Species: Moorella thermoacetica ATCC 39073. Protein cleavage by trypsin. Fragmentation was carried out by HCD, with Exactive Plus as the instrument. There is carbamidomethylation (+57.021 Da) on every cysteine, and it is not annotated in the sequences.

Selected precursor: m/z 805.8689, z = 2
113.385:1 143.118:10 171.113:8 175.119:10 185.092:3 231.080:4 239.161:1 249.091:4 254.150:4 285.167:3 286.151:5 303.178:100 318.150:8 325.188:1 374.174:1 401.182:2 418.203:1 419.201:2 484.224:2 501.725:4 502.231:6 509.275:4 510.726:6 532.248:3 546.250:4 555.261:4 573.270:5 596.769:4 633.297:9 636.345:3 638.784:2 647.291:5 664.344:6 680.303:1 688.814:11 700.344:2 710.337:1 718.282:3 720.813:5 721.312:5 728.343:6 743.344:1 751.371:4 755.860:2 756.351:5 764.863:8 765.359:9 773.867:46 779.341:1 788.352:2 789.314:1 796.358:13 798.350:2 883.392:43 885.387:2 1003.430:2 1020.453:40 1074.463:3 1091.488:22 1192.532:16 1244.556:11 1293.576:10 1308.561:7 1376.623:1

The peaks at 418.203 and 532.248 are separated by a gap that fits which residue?
Subtraction gives 114.045, which matches the residue mass of asparagine (N) (114.043).

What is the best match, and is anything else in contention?
GLM(ox)TTAHSYTNDQR (confidence 99%)

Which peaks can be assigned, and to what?
303.178 (y2), 773.867 (p-CH4SO²⁺), 883.392 (y7), 1020.453 (y8), 1091.488 (y9), 1192.532 (y10), 796.358 (y6), 1244.556 (b12-CH4SO), 688.814 (y12-CH4SO²⁺), 143.118 (a2), 1293.576 (y11), 175.119 (y1), 633.297 (y5), 318.150 (b3), 171.113 (b2), 1308.561 (b12), 510.726 (y8²⁺), 664.344 (b7-CH4SO), 728.343 (b7), 502.231 (b5-H2O), 647.291 (y11²⁺), 286.151 (y2-NH3), 721.312 (y12²⁺+i), 573.270 (b6-H2O), 720.813 (y12²⁺), 751.371 (b8-CH4SO), 231.080 (internal M(ox)T-H2O), 546.250 (y9²⁺), 249.091 (internal M(ox)T), 501.725 (y8-H2O²⁺), 254.150 (b3-CH4SO), 596.769 (y10²⁺), 285.167 (y2-H2O), 532.248 (y4), 1074.463 (y9-NH3), 700.344 (a7), 401.182 (b4-H2O), 1003.430 (y8-NH3), 638.784 (y11-NH3²⁺), 419.201 (b4), 710.337 (b7-H2O), 1376.623 (y12-CH4SO), 779.341 (y6-NH3), 418.203 (y3)

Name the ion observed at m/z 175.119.
m/z 175.119: y1, the last residue (R), charge 1+.

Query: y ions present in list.
y1, y2, y3, y4, y5, y6, y7, y8, y9, y10, y11 and y12.

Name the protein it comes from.
Glyceraldehyde-3-phosphate dehydrogenase (Moth_0262, Q2RLU2), residues 173 to 186; number of other genes with the same peptide: 1.

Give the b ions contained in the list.
b2, b3, b4, b7 and b12.